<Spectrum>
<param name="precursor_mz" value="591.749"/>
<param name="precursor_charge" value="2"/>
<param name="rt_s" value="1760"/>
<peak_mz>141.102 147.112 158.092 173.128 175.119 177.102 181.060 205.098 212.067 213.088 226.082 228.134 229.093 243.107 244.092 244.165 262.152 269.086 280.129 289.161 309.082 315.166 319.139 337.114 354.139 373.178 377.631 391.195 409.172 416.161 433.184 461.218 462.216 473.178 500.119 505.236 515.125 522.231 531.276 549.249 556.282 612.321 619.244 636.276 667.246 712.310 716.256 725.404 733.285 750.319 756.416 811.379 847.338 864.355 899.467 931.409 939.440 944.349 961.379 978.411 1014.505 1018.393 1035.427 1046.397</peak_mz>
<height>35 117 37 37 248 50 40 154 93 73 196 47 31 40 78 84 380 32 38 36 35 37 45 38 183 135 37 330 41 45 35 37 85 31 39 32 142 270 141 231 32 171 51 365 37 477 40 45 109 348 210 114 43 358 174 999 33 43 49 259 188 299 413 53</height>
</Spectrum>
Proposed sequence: FGNNNNMESR
Estimated probability: 99%
Close rivals: n/a
Formula: C46H71N17O18S
Calculated monoisotopic mass: 1181.4884 Da
Explained intensity: 46%
Bonds covered: 9 of 9
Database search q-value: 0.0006
Stretches of unproven order: none
Fragment annotation: y1-NH3 158.092; y1 175.119; a2 177.102; b2 205.098; internal NN 229.093; y2 262.152; b3 319.139; y3-H2O 373.178; y3 391.195; b4-NH3 416.161; b4 433.184; y4 522.231; y5-NH3 619.244; y5 636.276; y6-NH3 733.285; y6 750.319; y7-NH3 847.338; y7 864.355; y8-NH3 961.379; y8 978.411; y9-NH3 1018.393; y9 1035.427

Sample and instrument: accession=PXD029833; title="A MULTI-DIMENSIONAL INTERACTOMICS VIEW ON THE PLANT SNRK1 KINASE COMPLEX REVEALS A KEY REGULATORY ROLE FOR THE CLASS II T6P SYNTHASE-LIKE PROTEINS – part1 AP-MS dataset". Sample species: Arabidopsis thaliana. Proteins were cut into peptides with trypsin.